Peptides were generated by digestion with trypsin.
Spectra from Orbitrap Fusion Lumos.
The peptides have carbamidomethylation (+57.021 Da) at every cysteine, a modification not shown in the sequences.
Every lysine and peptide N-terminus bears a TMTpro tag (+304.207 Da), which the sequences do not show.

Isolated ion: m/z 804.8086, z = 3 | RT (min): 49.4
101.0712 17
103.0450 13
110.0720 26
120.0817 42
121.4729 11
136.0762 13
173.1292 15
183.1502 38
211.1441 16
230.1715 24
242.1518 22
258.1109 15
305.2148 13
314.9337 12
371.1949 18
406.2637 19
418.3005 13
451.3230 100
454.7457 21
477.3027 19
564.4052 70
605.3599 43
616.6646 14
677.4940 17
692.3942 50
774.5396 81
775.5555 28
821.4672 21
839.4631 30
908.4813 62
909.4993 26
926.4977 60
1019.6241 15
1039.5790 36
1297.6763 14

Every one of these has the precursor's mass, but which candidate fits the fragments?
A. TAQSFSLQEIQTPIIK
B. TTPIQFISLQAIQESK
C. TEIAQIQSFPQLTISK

TAQSFSLQEIQTPIIK (A).

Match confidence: 99%
Ion assignments: [(451.3230, "y1"), (564.4052, "y2"), (677.4940, "y3"), (774.5396, "y4"), (406.2637, "b1"), (477.3027, "b2"), (605.3599, "b3"), (692.3942, "b4"), (839.4631, "b5"), (926.4977, "b6"), (1039.5790, "b7"), (908.4813, "b6-H2O"), (183.1502, "internal PI-CO"), (211.1441, "internal PI"), (242.1518, "internal LQ"), (258.1109, "internal QE"), (371.1949, "internal LQE"), (101.0712, "immonium Q"), (120.0817, "immonium F"), (305.2148, "whole tag")]